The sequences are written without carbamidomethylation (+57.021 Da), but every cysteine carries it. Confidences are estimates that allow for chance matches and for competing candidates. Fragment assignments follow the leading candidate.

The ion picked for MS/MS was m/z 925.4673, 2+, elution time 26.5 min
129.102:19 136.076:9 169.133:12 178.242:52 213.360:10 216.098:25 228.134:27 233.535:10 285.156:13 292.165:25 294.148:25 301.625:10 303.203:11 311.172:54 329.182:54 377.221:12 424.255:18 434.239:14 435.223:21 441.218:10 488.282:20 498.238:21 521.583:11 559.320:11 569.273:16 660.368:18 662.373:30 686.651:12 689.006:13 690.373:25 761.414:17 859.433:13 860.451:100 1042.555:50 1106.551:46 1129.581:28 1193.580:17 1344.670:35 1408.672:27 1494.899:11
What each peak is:
y3 +GVK: 303.20
y5 +GQ: 488.28
y6 +A: 559.32
y7 +T: 660.37
y8 +T: 761.41
y11 +PTM(ox): 1106.55
y12 +S: 1193.58
y14 +SQ: 1408.67
b2 +IN: 228.13
b3 +T: 329.18
y1-H2O: 129.10
y11-CH4SO: 1042.56
y12-CH4SO: 1129.58
y14-CH4SO: 1344.67
b3-H2O: 311.17
b4-H2O: 424.26
int QGV: 285.16
Assignment: INTISQSPTM(ox)TTAGQGVK
ID confidence: 99%
PTMs: oxidation on M10
Formula: C76H132N22O29S
Precursor error: -2.7 ppm
Matched intensity: 49%
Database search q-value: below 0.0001

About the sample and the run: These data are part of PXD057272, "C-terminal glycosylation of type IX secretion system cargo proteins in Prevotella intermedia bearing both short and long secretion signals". Species: Prevotella intermedia ATCC 25611 = DSM 20706. Protein digestion was performed with trypsin. Spectrometer: Orbitrap Fusion Lumos.